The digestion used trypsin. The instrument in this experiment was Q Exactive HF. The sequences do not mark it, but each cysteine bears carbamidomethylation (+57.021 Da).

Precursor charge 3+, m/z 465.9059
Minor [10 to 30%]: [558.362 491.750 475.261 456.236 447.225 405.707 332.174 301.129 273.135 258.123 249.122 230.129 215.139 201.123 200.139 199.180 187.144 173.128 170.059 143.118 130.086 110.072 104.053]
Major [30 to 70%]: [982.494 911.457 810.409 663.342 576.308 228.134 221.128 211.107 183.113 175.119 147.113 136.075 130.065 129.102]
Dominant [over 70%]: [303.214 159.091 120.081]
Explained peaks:
175.119,y1
303.214,y2
475.261,y4
576.308,y5
663.342,y6
332.174,y6++
810.409,y7
405.707,y7++
911.457,y8
456.236,y8++
982.494,y9
491.750,y9++
228.134,b2
447.225,y8-H2O++
211.107,b2-NH3
200.139,a2
221.128,TF-CO internal
230.129,WA-CO internal
249.122,TF internal
258.123,WA internal
273.135,NW-CO internal
301.129,NW internal
120.081,imm F
159.091,imm W
Rank 1: LNWATFSTGDKR - 0.99
Modifications: none; Chemical formula: C62H94N18O19; Monoisotopic mass: 1394.6943 Da; Explained intensity: 70%; Backbone bonds with an ion: 9 of 11; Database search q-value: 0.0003